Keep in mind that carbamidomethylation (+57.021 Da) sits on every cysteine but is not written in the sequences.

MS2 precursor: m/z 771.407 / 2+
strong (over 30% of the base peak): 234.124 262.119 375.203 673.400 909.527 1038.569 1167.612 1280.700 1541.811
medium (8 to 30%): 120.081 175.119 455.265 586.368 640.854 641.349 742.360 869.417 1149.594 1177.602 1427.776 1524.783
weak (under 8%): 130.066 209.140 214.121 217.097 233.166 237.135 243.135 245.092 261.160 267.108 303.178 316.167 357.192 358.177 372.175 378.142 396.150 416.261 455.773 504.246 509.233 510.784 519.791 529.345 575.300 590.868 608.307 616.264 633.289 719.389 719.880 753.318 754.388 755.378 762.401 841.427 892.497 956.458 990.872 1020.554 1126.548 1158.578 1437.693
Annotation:
immonium F	120.081
y1	175.119
int. HV-CO	209.140
int. FL-CO	233.166
a2	234.124
int. HV	237.135
int. LE	243.135
b2-NH3	245.092
int. FL	261.160
b2	262.119
int. EH	267.108
y2	303.178
b3-H2O	357.192
b3-NH3	358.177
int. LEE	372.175
b3	375.203
int. EEH-H2O	378.142
int. EEH	396.150
y3	416.261
y8(2+)	455.265
b4	504.246
int. LEEH	509.233
y9-H2O(2+)	510.784
y9(2+)	519.791
y4	529.345
y10-H2O(2+)	575.300
y5	586.368
b5-NH3	616.264
b5	633.289
y11(2+)	640.854
y6	673.400
b6-NH3	753.318
precursor-H2O(2+)	762.401
a7	841.427
b7	869.417
y8-NH3	892.497
y8	909.527
b8	956.458
y9-H2O	1020.554
y9	1038.569
b10	1126.548
y10-H2O	1149.594
y10	1167.612
y11	1280.700
y12	1427.776
precursor	1541.811
Sequences that fit:
1) NFLEEHVSGLLQR - 0.99
PTMs: none | Molecular formula: C68H108N20O21 | Monoisotopic mass: 1540.7998 Da | Backbone bonds with an ion: 11 of 12 | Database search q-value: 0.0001 | Organism: Trichoplusia ni | Precursor neutral mass: 1540.799 Da | Stretches of unproven order: H6-V7

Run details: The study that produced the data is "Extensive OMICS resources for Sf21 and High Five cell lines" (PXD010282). The study's record names Spodoptera frugiperda and Trichoplusia ni. Conditions of this sample: strain: High Five; material: cells; extract: tryptic peptides, high pH reversed-phase prefractionated; method: MaxQuant Andromeda peak list, HCD FTMS. Enzyme: trypsin. Peaks come from MaxQuant's processed lists, in which most multiply charged fragments are given as 1+.